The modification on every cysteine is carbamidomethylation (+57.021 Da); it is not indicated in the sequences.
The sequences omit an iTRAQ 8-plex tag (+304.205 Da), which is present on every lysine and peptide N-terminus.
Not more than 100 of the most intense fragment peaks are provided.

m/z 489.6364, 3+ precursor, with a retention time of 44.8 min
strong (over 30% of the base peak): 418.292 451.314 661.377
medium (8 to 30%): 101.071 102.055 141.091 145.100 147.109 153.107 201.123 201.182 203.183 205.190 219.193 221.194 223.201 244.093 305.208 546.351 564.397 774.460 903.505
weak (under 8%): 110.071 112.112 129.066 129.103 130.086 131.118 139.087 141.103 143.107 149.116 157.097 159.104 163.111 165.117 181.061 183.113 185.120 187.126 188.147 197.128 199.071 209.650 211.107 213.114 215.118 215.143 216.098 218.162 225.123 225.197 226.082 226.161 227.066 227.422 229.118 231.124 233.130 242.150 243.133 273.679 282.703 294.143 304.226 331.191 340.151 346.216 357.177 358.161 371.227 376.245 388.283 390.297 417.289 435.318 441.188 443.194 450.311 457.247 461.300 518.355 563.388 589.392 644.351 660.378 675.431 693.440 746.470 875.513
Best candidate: LQDLELK
Est. probability: 0.98
Elemental formula: C52[13C]14H115N15[15N]2O19
Monoisotopic mass: 1465.8966 Da
Mass error: -6.3 ppm
Share of listed intensity explained: 58%
Backbone bonds with an ion: 6 of 6
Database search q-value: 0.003
Order taken from the database: none
Matched peaks: [(451.314, "y1"), (226.161, "y1^2"), (564.397, "y2"), (282.703, "y2^2"), (693.440, "y3"), (418.292, "b1"), (546.351, "b2"), (661.377, "b3"), (774.460, "b4"), (903.505, "b5"), (675.431, "y3-H2O"), (644.351, "b3-NH3"), (390.297, "a1"), (518.355, "a2"), (746.470, "a4"), (875.513, "a5"), (201.123, "DL-CO internal"), (216.098, "QD-CO internal"), (225.123, "LE-H2O internal"), (229.118, "DL internal"), (243.133, "LE internal"), (244.093, "QD internal"), (357.177, "QDL internal"), (101.071, "Imm-Q"), (102.055, "Imm-E"), (305.208, "tag ion")]

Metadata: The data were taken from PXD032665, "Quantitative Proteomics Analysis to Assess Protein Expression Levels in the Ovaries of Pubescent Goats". Taxonomy: Capra hircus. Conditions of this sample: strain: Anhui white goat; material: ovary; itraq mix: prepubertal and pubertal ovaries. Digestion enzyme: trypsin. The mass spectrometer was Q Exactive HF.